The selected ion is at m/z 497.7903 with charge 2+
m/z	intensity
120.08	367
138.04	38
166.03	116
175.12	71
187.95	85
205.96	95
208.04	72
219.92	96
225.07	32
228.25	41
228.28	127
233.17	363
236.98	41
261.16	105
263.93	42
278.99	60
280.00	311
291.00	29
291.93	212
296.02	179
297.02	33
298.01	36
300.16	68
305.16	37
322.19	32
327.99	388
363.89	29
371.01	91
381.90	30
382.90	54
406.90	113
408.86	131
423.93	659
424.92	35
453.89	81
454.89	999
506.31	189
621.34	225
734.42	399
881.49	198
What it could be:
1. IFLDALFR [99%]
Modifications: none | Calculated monoisotopic mass: 993.5648 Da | Mass error: +1.3 ppm | Backbone bonds with an ion: 6 of 7 | Measured neutral mass: 993.566 Da
Identified fragments: 120.08 -> immonium F | 175.12 -> y1 | 233.17 -> a2 | 261.16 -> b2 | 300.16 -> LDA internal | 305.16 -> y2-17 | 322.19 -> y2 | 506.31 -> y4 | 621.34 -> y5 | 734.42 -> y6 | 881.49 -> y7

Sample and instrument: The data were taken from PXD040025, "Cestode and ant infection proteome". Organism of origin: Temnothorax nylanderi. Cleavage enzyme: trypsin. Fragment spectra were generated by HCD and measured on Q Exactive HF.